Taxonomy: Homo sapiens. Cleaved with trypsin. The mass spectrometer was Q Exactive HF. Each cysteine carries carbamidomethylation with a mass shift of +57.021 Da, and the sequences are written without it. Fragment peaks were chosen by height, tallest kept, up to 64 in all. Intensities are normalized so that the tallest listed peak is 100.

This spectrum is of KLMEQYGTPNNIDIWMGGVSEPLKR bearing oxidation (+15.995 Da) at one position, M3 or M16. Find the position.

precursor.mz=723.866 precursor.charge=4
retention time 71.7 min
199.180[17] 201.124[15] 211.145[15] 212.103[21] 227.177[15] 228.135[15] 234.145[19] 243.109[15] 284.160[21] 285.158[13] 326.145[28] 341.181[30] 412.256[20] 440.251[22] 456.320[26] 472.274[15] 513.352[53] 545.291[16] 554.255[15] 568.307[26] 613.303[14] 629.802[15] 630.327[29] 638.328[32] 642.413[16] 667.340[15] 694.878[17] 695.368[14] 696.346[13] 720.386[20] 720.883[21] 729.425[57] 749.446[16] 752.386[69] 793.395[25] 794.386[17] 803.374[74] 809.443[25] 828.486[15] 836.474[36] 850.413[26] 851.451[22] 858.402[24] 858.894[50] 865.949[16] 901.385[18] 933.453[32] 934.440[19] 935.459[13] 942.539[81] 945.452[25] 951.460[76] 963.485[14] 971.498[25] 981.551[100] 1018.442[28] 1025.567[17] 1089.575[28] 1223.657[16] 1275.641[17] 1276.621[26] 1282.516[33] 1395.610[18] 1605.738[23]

It is M16, and not M3, that fits y11 2+ at 638.328, y13 2+ at 752.386 and b8 at 951.460. Answer: M16 (KLMEQYGTPNNIDIWM[Oxidation]GGVSEPLKR).

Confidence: high, 99%
Fragment annotation: 513.352 is y4, 729.425 is y6, 828.486 is y7, 942.539 is y9, 1089.575 is y10, 545.291 is y10 2+, 1275.641 is y11, 638.328 is y11 2+, 694.878 is y12 2+, 752.386 is y13 2+, 865.949 is y15 2+, 971.498 is y17 2+, 630.327 is b5, 793.395 is b6, 850.413 is b7, 951.460 is b8, 720.386 is y13-CH4SO 2+, 613.303 is b5-NH3, 933.453 is b8-H2O, 934.440 is b8-NH3, 629.802 is b11-H2O 2+, 211.145 is int PL, 212.103 is int PN, 228.135 is int NI, 326.145 is int PNN, 554.255 is int PNNID, 667.340 is int PNNIDI, 720.883 is y13-CH4SO 2+ M+1